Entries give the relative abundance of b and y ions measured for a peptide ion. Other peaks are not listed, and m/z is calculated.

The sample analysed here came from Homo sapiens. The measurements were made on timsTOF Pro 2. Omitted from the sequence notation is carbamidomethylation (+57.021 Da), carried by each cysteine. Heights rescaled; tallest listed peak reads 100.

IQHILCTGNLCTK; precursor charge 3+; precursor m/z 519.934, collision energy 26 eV
<peaks>
248.160[77] y2,
379.209[77] b3,
408.191[71] y3,
492.293[70] b4,
521.275[53] y4,
605.377[48] b5,
635.318[77] y5,
692.340[71] y6,
722.855[15] y12++,
793.387[45] y7,
953.418[100] y8,
1066.502[43] y9,
1179.586[18] y10
</peaks>

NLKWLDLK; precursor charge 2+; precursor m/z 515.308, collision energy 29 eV
<peaks>
260.197[67] y2,
356.229[59] b3,
375.224[67] y3,
488.308[72] y4,
542.309[60] b4,
655.393[54] b5,
674.387[90] y5,
770.420[100] b6,
802.482[42] y6,
883.504[56] b7,
915.566[88] y7
</peaks>

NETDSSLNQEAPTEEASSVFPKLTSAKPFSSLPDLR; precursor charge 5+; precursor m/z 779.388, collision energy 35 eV
<peaks>
613.367[99] y5,
700.399[49] y6,
709.886[26] y13++,
934.499[100] y8,
952.536[44] y17++,
1031.552[94] y9,
1352.713[28] y25++
</peaks>

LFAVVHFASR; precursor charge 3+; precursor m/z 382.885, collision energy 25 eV
<peaks>
309.161[92] y5++,
332.197[46] b3,
333.188[42] y3,
408.230[65] y7++,
480.257[85] y4,
517.283[69] y9++,
617.315[100] y5,
716.384[51] y6,
815.452[60] y7
</peaks>